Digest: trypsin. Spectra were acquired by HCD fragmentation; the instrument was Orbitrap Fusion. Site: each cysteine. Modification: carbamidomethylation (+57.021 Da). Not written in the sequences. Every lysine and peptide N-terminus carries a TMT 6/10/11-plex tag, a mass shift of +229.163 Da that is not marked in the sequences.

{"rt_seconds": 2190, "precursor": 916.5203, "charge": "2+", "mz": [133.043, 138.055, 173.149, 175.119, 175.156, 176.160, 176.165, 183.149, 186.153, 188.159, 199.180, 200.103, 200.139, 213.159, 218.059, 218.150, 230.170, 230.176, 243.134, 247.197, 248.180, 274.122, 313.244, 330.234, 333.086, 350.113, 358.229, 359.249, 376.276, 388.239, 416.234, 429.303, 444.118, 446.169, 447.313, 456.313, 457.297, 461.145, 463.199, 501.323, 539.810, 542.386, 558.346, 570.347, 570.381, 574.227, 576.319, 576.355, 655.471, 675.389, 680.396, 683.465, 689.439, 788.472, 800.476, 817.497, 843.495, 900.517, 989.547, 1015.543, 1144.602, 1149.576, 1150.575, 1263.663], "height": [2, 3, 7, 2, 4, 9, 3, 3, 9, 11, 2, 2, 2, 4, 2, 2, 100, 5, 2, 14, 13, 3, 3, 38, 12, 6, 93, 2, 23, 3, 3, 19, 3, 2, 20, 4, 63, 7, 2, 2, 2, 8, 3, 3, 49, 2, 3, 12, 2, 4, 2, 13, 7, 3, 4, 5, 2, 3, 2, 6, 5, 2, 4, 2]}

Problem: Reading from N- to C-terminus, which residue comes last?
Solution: Lysine, K.

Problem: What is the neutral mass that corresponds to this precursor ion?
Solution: 1831.026 Da, the result of (m/z minus 1.00728) times 2.

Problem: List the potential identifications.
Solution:
1. QVLICGDQLEAK [near certain, 99%]

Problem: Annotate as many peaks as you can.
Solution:
y1: 376.276
y2: 447.313
y3: 576.355
y4: 689.439
y5: 817.497
y7: 989.547
y8: 1149.576
b1: 358.229
b2: 457.297
b3: 570.381
b4: 683.465
b5: 843.495
b6: 900.517
b7: 1015.543
y1-NH3: 359.249
y3-H2O: 558.346
y5-NH3: 800.476
a1: 330.234
a2: 429.303
a3: 542.386
a4: 655.471
int. VL: 213.159
int. CG: 218.059
int. LE: 243.134
int. IC: 274.122
int. CGD: 333.086
int. ICGD: 446.169
int. CGDQ: 461.145
imm C(cam): 133.043
whole tag: 230.170

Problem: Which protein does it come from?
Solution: Metalloreductase STEAP3 (Steap3, Q5RKL5), residues 164 to 175.

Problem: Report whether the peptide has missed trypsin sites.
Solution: No missed cleavages.